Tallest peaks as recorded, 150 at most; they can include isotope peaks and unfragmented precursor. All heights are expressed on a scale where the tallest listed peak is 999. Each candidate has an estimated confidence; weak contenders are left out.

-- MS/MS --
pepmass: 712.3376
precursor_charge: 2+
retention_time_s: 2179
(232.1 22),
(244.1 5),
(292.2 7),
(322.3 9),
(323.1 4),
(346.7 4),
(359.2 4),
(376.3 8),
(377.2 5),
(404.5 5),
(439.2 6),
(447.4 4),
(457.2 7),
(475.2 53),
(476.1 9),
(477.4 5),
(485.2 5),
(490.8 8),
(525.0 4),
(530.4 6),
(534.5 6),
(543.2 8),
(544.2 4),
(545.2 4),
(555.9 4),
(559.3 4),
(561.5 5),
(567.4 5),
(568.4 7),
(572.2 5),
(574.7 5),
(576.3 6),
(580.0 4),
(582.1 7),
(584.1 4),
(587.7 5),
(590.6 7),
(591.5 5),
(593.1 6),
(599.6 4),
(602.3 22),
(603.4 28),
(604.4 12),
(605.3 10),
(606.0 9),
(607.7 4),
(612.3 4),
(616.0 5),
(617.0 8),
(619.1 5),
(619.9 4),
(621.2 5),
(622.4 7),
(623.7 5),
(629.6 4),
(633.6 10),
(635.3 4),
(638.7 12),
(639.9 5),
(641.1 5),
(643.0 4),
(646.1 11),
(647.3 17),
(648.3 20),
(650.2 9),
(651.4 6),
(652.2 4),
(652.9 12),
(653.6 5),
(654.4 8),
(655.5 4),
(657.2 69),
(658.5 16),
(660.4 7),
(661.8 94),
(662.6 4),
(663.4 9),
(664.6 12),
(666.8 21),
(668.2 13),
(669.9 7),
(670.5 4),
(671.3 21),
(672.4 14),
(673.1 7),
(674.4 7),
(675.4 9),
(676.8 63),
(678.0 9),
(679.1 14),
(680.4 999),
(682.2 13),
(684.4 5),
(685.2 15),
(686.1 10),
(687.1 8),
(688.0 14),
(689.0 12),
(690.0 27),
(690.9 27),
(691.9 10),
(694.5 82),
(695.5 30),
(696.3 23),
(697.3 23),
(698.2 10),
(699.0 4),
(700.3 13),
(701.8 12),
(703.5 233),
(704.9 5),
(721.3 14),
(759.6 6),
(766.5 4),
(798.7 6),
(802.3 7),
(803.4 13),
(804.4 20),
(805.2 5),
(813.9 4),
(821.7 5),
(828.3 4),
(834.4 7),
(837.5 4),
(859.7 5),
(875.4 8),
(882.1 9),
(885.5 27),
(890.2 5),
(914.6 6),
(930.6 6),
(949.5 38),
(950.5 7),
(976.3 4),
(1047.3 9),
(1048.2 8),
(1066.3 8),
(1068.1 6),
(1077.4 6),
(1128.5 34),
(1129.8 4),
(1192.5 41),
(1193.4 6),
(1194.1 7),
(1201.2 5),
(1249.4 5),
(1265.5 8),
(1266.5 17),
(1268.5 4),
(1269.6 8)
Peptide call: [TMT6plex]-M[Oxidation]ATGDLDQDGR [35%]
Explained peaks: 232.1: y2+ | 475.2: y4+ | 476.1: y4+ M+1 | 703.5: parent-H2O++ | 949.5: b7+ | 950.5: b7+ M+1 | 1192.5: b9+ | 1193.4: b9+ M+1

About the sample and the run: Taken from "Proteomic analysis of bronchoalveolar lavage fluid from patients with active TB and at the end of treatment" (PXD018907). The biological material was derived from Homo sapiens. Conditions of this sample: material: bronchoalveolar lavage fluid supernatant; mixed groups: active TB pretreatment and end of treatment in one TMT set; extract: albumin and IgG depleted, C18 StageTip fractionated peptides; fraction: fraction 1. Digested with trypsin. MS/MS on Orbitrap Fusion Lumos, fragmentation by CID. Fragment m/z values are accurate only to about 0.5.